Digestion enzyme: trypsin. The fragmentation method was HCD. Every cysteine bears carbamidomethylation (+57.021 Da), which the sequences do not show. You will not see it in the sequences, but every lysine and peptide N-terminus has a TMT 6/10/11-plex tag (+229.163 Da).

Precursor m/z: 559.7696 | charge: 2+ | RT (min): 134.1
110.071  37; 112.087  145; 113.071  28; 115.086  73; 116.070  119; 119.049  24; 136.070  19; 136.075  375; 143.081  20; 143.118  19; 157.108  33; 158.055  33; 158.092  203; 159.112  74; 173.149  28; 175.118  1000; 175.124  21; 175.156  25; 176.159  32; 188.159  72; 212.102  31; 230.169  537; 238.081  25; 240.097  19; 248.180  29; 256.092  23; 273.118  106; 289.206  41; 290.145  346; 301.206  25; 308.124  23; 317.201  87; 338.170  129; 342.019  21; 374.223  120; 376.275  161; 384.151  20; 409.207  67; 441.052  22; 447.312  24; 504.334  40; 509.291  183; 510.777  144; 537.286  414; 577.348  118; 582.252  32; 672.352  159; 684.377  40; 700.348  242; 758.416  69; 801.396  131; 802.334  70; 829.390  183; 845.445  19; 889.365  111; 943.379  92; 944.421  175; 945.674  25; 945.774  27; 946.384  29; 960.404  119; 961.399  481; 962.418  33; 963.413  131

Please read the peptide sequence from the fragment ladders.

Taking the precursor at m/z 559.7696 with its charge of 2+, we get a neutral mass of 1117.525 Da.

y ladder, read from the C-terminal end, beginning with water plus a proton (19.018):
y1 175.118: +156.100 = R
y2 290.145: +115.027 = D
y4 582.252: +292.107 = a gap that could be E + Y
y6 802.334: +220.082 = a gap that could be G + Y
From the last y ion to the intact peptide (MH+): 316.20 = S with the terminal +229.16

Reading the b ions from the N-terminus, with a proton (1.007) as the start:
b1 317.201: +316.194 = S with the terminal +229.16
b2 374.223: +57.022 = G
b3 537.286: +163.063 = Y
b4 700.348: +163.062 = Y
b5 829.390: +129.042 = E
b6 944.421: +115.031 = D
The gap from the last b ion to the whole peptide (MH+, less water) is 156.10, which corresponds to R

The matched peptide is SGYYEDR, calculated mass 1117.524 Da.

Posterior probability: 99%
Interpreted peaks: 175.12 = y1 +R, 290.15 = y2 +D, 582.25 = y4 +YE, 802.33 = y6 +GY, 317.20 = b1 +S, 374.22 = b2 +G, 537.29 = b3 +Y, 700.35 = b4 +Y, 829.39 = b5 +E, 944.42 = b6 +D, 157.11 = y1-H2O, 158.09 = y1-NH3, 273.12 = y2-NH3, 289.21 = a1, 509.29 = a3, 672.35 = a4, 801.40 = a5, 384.15 = int GYY, 112.09 = immonium R-NH3, 136.08 = immonium Y, 230.17 = cleaved tag